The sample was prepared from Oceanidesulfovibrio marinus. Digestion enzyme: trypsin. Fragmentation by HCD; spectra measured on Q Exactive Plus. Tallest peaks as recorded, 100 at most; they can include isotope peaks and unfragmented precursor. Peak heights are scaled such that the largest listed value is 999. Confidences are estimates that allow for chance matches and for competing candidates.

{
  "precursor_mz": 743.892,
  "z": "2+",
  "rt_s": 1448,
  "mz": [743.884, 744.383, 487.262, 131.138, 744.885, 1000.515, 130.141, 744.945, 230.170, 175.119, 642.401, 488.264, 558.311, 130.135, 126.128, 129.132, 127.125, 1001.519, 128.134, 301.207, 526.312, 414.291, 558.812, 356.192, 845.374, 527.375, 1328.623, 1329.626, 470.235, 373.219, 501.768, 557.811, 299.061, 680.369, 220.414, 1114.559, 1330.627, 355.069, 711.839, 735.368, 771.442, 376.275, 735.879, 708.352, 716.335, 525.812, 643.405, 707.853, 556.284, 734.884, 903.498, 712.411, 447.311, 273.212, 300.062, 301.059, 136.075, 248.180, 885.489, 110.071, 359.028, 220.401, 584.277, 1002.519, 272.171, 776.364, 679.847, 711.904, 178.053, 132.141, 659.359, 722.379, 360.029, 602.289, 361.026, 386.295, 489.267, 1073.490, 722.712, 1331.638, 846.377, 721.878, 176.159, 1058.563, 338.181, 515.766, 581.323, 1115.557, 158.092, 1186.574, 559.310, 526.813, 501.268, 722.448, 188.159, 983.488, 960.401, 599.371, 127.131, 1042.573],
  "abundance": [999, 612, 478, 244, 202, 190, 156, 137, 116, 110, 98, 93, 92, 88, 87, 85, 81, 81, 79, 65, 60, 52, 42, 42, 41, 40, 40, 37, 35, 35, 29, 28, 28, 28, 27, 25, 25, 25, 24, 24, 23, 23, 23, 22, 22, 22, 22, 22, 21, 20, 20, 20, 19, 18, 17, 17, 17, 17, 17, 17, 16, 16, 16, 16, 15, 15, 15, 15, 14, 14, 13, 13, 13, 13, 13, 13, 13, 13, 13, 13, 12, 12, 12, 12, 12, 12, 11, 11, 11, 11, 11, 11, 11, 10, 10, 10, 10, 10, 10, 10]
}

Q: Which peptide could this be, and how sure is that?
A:
1) [TMT6plex]-ALLDENDNPTR (99%)

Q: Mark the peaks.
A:
175.12: y1+
373.22: y3+
487.26: y4+
602.29: y5+
716.34: y6+
845.37: y7+
960.40: y8+
1073.49: y9+
1186.57: y10+
301.21: b1+
414.29: b2+
527.38: b3+
642.40: b4+
771.44: b5+
885.49: b6+
1000.52: b7+
1114.56: b8+
158.09: y1-NH3+
356.19: y3-NH3+
470.24: y4-NH3+
584.28: y5-H2O+
983.49: b7-NH3+
273.21: a1+
386.30: a2+
734.88: precursor-H2O++
735.37: precursor-NH3++
743.88: precursor++
230.17: tag ion
126.13: tag reporter
127.13: tag reporter
127.13: tag reporter
128.13: tag reporter
129.13: tag reporter
130.14: tag reporter
130.14: tag reporter
131.14: tag reporter
132.14: tag reporter isotope
488.26: y4+ isotope
489.27: y4+ 2nd isotope
643.41: b4+ isotope
744.38: precursor++ isotope
744.89: precursor++ 2nd isotope
846.38: y7+ isotope
1001.52: b7+ isotope
1002.52: b7+ 2nd isotope
1115.56: b8+ isotope

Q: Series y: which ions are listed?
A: y1, y3, y4, y5, y6, y7, y8, y9 and y10.

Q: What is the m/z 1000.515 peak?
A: The ion b7+ accounts for m/z 1000.515: the first 7 residues (ALLDEND), charge 1+.

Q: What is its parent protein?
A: 2Fe-2S iron-sulfur cluster binding domain-containing protein (E8L03_11880, A0ABX6NH41), residues 113 to 123; it is shared, with other genes numbering 1.

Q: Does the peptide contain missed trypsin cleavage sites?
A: None were missed.